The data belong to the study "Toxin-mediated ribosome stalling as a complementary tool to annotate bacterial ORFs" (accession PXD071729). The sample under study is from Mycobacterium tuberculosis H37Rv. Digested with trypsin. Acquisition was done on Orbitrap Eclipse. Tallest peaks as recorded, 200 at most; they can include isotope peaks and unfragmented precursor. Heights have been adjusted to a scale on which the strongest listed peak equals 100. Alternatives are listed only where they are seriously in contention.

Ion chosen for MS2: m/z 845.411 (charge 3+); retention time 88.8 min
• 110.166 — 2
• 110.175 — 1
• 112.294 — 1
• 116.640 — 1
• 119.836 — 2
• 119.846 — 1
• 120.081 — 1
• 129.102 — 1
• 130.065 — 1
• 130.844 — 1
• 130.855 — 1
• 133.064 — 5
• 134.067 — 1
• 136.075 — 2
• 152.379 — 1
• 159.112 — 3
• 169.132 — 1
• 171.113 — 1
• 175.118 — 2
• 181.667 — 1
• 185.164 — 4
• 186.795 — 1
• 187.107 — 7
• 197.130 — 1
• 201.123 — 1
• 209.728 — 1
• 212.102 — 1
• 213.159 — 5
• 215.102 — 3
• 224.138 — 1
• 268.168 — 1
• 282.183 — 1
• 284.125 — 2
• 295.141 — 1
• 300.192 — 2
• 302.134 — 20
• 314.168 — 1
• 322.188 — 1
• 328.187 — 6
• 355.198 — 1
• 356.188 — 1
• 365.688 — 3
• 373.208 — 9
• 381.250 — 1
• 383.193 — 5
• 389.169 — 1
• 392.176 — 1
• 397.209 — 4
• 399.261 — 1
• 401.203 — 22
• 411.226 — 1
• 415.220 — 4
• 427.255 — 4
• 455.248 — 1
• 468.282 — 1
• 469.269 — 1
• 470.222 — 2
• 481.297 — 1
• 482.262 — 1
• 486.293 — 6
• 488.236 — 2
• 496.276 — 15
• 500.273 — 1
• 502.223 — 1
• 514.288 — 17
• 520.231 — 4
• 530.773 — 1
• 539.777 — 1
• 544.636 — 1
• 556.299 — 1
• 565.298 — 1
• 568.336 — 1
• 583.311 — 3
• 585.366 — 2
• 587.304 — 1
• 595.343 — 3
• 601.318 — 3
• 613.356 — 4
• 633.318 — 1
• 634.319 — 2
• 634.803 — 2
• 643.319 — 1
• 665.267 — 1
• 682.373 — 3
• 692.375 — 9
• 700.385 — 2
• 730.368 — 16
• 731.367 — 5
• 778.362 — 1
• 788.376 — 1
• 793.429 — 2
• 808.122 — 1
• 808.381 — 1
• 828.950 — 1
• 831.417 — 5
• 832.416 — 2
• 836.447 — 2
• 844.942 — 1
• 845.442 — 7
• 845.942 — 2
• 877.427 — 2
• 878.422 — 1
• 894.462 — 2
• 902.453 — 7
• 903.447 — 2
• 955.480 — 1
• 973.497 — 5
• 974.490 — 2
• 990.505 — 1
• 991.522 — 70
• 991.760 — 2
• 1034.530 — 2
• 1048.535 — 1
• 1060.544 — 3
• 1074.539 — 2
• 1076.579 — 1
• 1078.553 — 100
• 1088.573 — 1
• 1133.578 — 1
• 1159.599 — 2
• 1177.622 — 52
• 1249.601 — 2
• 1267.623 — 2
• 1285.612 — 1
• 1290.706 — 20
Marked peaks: y1 (175.118); y3 (392.176); y5 (520.231); y6 (633.318); y7 (730.368); y7 2+ (365.688); y8 (831.417); y9 (902.453); y10 (973.497); y11 (1074.539); y13 (1285.612); y13 2+ (643.319); b2 (213.159); b8 (877.427); b9 (990.505); b12 (1249.601); y10-H2O (955.480); y13-H2O (1267.623); y13-H2O 2+ (634.319); y13-NH3 2+ (634.803); a2 (185.164); Imm-Y (136.075); y7 M+1 (731.367); y8 M+1 (832.416)
Candidate: LVYSEGLDLSGDPNTAATPIGAGC(+57.02)R
Conf.: 0.90
Cleavages seen: 13 of 24; Protein match: HTH-type transcriptional regulator RamB (ramB, P9WMI1); Residues: 414-438; Precursor neutral mass: 2533.211 Da
Further peaks fit a co-eluting peptide: SVDVLVSPTTPTTAFR, 2+, precursor 845.96. Ions: b2 (187.107); b3 (302.134); y2 (322.188); b4 (401.203); b5 (514.288); b6 (613.356); y6 (692.375); b7 (700.385); y9 (991.522); y10 (1078.553); y11 (1177.622); y12 (1290.706)